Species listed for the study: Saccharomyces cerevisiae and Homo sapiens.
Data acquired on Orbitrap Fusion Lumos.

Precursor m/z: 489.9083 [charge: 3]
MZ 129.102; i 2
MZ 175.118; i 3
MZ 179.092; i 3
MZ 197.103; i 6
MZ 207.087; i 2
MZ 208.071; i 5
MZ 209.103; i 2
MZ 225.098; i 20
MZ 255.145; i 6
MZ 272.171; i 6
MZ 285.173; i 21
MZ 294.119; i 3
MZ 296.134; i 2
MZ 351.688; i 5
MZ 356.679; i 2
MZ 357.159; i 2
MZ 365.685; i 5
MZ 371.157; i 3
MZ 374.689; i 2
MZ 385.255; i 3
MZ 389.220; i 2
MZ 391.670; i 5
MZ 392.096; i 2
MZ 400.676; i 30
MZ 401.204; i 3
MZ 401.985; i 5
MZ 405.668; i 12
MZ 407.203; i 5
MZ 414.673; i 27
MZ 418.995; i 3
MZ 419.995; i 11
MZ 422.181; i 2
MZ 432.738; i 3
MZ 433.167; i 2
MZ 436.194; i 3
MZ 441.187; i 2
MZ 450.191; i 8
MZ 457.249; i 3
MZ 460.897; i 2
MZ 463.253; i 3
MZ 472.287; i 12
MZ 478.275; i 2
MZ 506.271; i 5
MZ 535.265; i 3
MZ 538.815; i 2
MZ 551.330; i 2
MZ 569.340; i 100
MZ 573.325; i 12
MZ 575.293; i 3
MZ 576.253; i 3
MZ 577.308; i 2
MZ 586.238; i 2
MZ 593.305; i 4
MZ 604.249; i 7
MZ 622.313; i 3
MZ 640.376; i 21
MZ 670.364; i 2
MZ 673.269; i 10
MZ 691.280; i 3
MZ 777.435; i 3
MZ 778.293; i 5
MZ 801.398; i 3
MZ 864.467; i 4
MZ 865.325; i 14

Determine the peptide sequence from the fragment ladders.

The neutral mass calculated from the precursor m/z 489.9083 and charge 3+ is 1466.703 Da.

Starting from water plus a proton (19.018), the y series reads from the C-terminus:
y1 175.118: +156.100 = R
y2 272.171: +97.053 = P
y3 385.255: +113.084 = L/I
y4 472.287: +87.032 = S
y5 569.340: +97.053 = P
y6 640.376: +71.036 = A
y7 777.435: +137.059 = H
y8 864.467: +87.032 = S
What is left from the last y ion to MH+: 603.24 = a gap of unknown composition

Starting from a proton (1.007), the b series reads from the N-terminus:
b2 225.098: +224.091 = a mass that would fit H + S
b3 392.096: +166.998 = S(+79.97)
b5 604.249: +212.153 = a mass that would fit L/I + V
b6 691.280: +87.031 = S

These steps get as far as [224.091]S[Phospho][212.153]SHAPSLPR, leaving the gaps open. Leu and Ile weigh the same, so both are written L.

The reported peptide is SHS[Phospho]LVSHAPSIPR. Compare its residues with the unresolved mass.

Gap 224.091 -> SH (224.091)
Gap 212.153 -> LV (212.152)
Total: 1466.703 Da calculated, 1466.703 Da from the precursor.

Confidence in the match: 99%
Matched peaks: y1 (175.118) | a2 (197.103) | b2-H2O (207.087) | internal HA (209.103) | b2 (225.098) | y2-NH3 (255.145) | y2 (272.171) | y5^2 (285.173) | b3-H3PO4 (294.119) | internal SHA (296.134) | b7-H3PO4^2 (365.685) | y3 (385.255) | y7^2 (389.220) | b3 (392.096) | b8-H3PO4^2 (401.204) | b7-H2O^2 (405.668) | b4-H3PO4 (407.203) | b7^2 (414.673) | y8^2 (432.738) | b8-H2O^2 (441.187) | b8^2 (450.191) | precursor-H3PO4^3 (457.249) | y12^3 (460.897) | y4 (472.287) | b5-H3PO4 (506.271) | y10^2 (538.815) | y5-H2O (551.330) | y5 (569.340) | y11-H3PO4^2 (573.325) | a5 (576.253) | b5-H2O (586.238) | b6-H3PO4 (593.305) | b5 (604.249) | y11^2 (622.313) | y6 (640.376) | b6-H2O (673.269) | b6 (691.280) | y7 (777.435) | b8-H3PO4 (801.398) | y8 (864.467)